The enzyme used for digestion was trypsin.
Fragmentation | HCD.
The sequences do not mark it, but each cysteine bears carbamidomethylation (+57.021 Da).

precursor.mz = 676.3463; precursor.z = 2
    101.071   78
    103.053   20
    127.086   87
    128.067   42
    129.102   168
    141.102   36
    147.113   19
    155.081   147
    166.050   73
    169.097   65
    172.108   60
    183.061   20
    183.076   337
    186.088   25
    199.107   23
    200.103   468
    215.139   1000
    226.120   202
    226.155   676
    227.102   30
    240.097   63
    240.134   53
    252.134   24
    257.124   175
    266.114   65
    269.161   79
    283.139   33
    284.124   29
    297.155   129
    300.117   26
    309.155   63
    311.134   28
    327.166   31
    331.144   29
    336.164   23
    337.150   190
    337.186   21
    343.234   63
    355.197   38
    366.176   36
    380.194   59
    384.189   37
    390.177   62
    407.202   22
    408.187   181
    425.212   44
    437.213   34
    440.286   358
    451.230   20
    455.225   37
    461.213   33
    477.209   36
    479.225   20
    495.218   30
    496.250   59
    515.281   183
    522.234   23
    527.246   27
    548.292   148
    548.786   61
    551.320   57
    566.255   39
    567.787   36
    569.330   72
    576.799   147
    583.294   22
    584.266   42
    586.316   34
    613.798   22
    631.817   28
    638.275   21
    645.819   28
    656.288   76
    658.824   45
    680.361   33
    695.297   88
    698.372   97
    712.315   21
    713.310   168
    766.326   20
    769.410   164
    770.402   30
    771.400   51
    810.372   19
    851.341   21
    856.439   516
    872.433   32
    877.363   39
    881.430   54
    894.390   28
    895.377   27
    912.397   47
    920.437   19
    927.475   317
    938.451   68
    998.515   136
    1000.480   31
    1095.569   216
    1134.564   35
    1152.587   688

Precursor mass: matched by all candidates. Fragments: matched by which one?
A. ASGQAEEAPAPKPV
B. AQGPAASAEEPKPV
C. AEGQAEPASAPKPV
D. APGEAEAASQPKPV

B = AQGPAASAEEPKPV. In terms of matched b and y ions, the counts are 4 for A, 18 for B, 4 for C and 6 for D.

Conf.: 99%
Peaks accounted for: 215.139 (y2), 1152.587 (y12), 226.155 (int(PK)), 856.439 (y8), 200.103 (b2), 440.286 (y4), 183.076 (b2-NH3), 927.475 (y9), 1095.569 (y11), 226.120 (int(GPA)), 337.150 (b4-NH3), 408.187 (b5-NH3), 257.124 (b3), 769.410 (y7), 548.292 (y11++), 155.081 (int(GP)), 576.799 (y12++), 998.515 (y10), 297.155 (int(GPAA)), 698.372 (y6), 127.086 (int(GP-CO)), 101.071 (immonium Q), 569.330 (y5), 169.097 (int(PA)), 240.097 (b3-NH3), 343.234 (y3), 172.108 (a2), 496.250 (b6), 551.320 (y5-H2O), 240.134 (int(PAA)), 912.397 (b10), 425.212 (b5), 566.255 (b7-NH3), 355.197 (int(EPK)), 567.787 (y12-H2O++), 141.102 (int(PA-CO)), 1134.564 (y12-H2O), 283.139 (int(QGP)), 680.361 (y6-H2O), 327.166 (int(PAAS)), 227.102 (int(EP)), 894.390 (b10-H2O), 631.817 (y13-H2O++), 895.377 (b10-NH3), 527.246 (int(PAASAE)), 186.088 (int(QG)), 199.107 (int(EP-CO)), 336.164 (b4-H2O), 407.202 (b5-H2O), 337.186 (int(EPK-H2O)), 766.326 (b9-NH3), 479.225 (b6-NH3)